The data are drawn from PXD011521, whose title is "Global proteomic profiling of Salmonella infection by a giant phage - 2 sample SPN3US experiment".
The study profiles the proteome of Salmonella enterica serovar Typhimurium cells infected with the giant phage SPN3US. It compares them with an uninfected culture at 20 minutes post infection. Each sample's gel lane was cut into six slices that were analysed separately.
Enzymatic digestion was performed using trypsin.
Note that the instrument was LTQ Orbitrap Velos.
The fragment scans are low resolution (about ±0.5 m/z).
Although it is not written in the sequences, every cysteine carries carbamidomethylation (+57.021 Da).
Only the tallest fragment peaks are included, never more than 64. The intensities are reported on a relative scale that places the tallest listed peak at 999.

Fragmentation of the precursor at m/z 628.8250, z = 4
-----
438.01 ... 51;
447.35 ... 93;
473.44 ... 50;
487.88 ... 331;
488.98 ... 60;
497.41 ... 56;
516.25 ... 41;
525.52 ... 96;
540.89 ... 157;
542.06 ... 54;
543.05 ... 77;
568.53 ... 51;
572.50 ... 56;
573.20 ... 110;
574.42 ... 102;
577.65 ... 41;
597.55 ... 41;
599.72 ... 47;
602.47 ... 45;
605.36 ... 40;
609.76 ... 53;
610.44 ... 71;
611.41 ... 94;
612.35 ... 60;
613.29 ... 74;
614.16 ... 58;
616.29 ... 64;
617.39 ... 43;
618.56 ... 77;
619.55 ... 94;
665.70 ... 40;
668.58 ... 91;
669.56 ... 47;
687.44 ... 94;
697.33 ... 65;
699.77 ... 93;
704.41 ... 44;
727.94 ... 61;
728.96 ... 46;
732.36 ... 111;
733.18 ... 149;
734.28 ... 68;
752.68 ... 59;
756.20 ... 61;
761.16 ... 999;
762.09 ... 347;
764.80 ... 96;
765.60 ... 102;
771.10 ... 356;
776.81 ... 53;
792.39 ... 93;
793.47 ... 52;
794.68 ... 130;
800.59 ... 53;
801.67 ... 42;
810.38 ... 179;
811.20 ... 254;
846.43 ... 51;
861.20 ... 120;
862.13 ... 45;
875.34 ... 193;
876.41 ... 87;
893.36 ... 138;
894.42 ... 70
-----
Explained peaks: 761.16 (y14++); 875.34 (b8-H2O); 810.38 (y15++); 540.89 (y15+++); 893.36 (b8); 861.20 (y16++); 732.36 (y13++); 792.39 (b7); 668.58 (y12++); 876.41 (b8-H2O M+1); 894.42 (b8 M+1); 793.47 (b7 M+1)
Matches: {"LAEGEEYTVGQSISVELFADVKK": "fairly confident, 90%"}
PTMs: none
Formula: C112H178N26O39
Calculated monoisotopic mass: 2511.2744 Da
Order taken from the database: L1-Y7, S12-K23